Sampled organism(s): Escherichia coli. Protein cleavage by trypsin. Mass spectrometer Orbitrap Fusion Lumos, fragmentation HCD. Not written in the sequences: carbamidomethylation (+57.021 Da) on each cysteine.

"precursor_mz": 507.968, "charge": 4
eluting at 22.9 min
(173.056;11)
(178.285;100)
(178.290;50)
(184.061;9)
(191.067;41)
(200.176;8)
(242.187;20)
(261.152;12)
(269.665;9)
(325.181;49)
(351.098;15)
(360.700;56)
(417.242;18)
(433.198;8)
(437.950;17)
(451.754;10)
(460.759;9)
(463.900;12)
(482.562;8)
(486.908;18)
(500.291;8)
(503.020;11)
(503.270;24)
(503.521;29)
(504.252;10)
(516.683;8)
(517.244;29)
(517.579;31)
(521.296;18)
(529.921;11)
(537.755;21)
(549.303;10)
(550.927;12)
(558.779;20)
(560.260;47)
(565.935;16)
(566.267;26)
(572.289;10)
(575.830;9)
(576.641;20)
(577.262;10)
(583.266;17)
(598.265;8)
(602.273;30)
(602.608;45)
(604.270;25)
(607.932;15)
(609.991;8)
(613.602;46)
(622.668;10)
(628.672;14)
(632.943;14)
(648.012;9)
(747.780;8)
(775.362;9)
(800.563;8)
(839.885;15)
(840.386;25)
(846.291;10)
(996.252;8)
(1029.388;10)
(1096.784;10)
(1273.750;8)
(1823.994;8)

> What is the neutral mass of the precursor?
2027.843 Da, i.e. (m/z − 1.00728) × 4.

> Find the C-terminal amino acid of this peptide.
D = aspartate.

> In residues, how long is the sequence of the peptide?
A total of 17 residues.

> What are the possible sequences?
RLNHQAISATHCCECGD
How sure: 99%

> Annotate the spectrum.
173.056,y2-H2O+
191.067,y2+
261.152,b4++
325.181,b5++
351.098,y3+
360.700,b6++
417.242,b7++
451.754,b8-H2O++
460.759,b8++
463.900,b12+++
517.244,b13+++
517.579,b13+++ M+1
521.296,b4+
560.260,b14+++
613.602,b15+++
775.362,b13++
839.885,b14++
840.386,b14++ M+1